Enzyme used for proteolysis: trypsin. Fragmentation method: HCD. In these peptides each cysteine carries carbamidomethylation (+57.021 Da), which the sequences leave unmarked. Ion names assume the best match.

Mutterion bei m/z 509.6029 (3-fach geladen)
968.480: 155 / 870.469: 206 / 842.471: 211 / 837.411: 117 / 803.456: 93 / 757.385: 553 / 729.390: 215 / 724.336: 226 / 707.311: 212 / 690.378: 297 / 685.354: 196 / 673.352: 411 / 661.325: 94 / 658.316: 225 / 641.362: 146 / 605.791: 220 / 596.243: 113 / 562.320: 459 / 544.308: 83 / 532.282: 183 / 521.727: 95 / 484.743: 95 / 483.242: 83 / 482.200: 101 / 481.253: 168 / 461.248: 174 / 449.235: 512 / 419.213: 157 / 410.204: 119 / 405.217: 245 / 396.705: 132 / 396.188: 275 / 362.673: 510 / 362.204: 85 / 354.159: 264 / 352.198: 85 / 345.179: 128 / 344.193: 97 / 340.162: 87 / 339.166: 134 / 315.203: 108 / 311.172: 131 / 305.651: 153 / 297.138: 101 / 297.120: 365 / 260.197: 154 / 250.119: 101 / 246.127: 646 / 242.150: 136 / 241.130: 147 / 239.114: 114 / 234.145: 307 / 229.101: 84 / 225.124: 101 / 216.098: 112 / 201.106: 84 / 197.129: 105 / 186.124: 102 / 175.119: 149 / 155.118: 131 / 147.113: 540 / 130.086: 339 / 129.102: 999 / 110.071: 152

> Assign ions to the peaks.
y1 at 147.113; y2 at 234.145; y3 at 362.204; y4 at 449.235; y4(2+) at 225.124; y5 at 562.320; y6 at 690.378; y7 at 803.456; b3 at 344.193; b4 at 481.253; b4(2+) at 241.130; b5(2+) at 305.651; b6 at 724.336; b6(2+) at 362.673; b7(2+) at 419.213; b8(2+) at 483.242; y1-H2O at 129.102; y1-NH3 at 130.086; y3-NH3 at 345.179; y5-H2O at 544.308; y6-NH3 at 673.352; b5-NH3(2+) at 297.138; b6-NH3 at 707.311; b6-NH3(2+) at 354.159; b7-H2O(2+) at 410.204; int(NT) at 216.098; int(TH) at 239.114; int(IQ) at 242.150; int(NTHE) at 482.200; imm H at 110.071

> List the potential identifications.
KNTHENIQLSQSK
Confidence: high
Next best: none in contention

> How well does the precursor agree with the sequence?
Expected m/z 509.6022; deviation +1.3 ppm.